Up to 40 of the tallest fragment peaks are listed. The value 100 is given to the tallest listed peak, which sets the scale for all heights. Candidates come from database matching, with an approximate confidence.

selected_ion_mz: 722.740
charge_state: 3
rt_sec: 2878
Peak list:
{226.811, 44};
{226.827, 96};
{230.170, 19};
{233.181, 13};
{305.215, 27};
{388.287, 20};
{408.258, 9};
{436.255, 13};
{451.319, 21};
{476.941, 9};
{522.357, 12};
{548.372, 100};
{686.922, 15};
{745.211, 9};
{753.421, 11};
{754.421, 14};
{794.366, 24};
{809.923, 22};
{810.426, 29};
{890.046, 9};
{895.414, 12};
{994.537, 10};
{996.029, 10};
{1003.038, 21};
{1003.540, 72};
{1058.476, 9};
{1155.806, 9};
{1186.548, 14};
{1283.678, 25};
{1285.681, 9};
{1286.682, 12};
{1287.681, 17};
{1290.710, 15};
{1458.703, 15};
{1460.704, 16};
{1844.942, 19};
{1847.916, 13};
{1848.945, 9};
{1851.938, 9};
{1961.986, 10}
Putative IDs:
1) [+304.2071]-MNEDTYQK[+304.2071]PK[+304.2071] (prob. 99%)
Modifications: a TMTpro tag on the N-terminus, a TMTpro tag on K8 and a TMTpro tag on K10
Elemental formula: C77[13C]21H159N17[15N]6O28S
Intensity explained: 33%
Bond coverage: 6 of 9
Source protein: Lipoprotein (Bd2382, Q6MKK6)
Protein's organism: Bdellovibrio bacteriovorus
Interpreted peaks:
305.215,whole tag
408.258,a1
436.255,b1
451.319,y1
548.372,y2
686.922,y6 2+
794.366,b4
809.923,b8 2+
810.426,b8 2+ iso1
895.414,b5
1058.476,b6

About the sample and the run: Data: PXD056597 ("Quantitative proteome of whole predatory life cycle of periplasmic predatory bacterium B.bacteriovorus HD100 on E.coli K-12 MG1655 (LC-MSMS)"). The sample is from Bdellovibrio bacteriovorus HD100. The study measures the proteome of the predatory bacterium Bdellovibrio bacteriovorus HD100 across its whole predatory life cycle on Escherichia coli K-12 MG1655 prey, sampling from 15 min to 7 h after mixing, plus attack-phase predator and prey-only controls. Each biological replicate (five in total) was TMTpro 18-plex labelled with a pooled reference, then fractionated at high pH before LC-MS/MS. Sample details: strain: HD100 and K-12 MG1655; material: cell pellet; genotype: wild type; medium: Ca/HEPES buffer. The digesting enzyme was trypsin. Measurements were performed with Orbitrap Fusion Lumos as the instrument.